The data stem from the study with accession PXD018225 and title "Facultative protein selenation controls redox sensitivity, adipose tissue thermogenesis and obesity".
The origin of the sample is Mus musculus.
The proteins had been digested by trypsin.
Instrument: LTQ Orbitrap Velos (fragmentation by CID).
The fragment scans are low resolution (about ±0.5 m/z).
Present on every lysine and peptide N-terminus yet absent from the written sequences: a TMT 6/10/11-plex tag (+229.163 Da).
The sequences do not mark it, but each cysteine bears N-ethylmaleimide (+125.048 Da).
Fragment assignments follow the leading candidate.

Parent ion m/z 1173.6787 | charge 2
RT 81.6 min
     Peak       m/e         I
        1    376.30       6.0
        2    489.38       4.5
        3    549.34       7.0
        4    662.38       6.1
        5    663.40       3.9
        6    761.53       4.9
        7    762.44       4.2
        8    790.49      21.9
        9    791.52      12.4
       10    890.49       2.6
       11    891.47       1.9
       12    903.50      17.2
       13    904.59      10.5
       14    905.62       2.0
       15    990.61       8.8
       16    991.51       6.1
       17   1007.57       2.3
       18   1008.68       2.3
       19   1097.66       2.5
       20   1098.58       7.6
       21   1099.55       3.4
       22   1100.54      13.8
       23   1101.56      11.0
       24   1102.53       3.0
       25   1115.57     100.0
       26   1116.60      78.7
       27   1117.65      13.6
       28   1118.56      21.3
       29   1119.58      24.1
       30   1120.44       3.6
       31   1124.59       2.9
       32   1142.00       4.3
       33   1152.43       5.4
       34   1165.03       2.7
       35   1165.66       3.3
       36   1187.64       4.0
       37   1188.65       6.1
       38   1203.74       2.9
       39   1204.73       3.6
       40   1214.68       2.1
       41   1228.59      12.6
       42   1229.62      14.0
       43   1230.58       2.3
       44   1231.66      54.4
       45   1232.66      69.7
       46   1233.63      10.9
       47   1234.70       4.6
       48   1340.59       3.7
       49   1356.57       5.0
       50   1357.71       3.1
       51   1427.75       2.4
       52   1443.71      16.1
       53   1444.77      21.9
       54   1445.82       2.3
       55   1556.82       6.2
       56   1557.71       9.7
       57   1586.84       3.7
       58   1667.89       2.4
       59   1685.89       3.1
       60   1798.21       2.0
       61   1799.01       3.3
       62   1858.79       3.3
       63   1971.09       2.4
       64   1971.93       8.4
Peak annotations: y1 +K = 376.30 | y2 +I = 489.38 | y5 +NSA = 761.53 | y6 +E = 890.49 | y8 +PQ = 1115.57 | y9 +I = 1228.59 | y10 +Q = 1356.57 | y11 +S = 1443.71 | y12 +I = 1556.82 | b3 +ATF = 549.34 | b4 +L = 662.38 | b5 +Q = 790.49 | b6 +I = 903.50 | b7 +S = 990.61 | b8 +Q = 1118.56 | b9 +I = 1231.66 | b16 = 1971.09 | y8-H2O = 1097.66 | y8-NH3 = 1098.58 | y13-NH3 = 1667.89 | b8-H2O = 1100.54 | b9-NH3 = 1214.68 | a9 = 1203.74 | b5 isotope = 791.52 | b6 isotope = 904.59 | b7 isotope = 991.51 | y8-NH3 isotope = 1099.55 | y8 isotope = 1116.60 | y10 isotope = 1357.71
Proposed peptide: ATFLQISQIPQENSAIK (confident)
Modifications: only the fixed ones | Monoisotopic mass: 2345.3360 Da | Mass error: +2.9 ppm | Intensity explained: 62% | Bond coverage: 11 of 16 | From protein: 1-acyl-sn-glycerol-3-phosphate acyltransferase beta (Agpat2, Q8K3K7) | Protein positions: 254-270 | Protein's organism: Mus musculus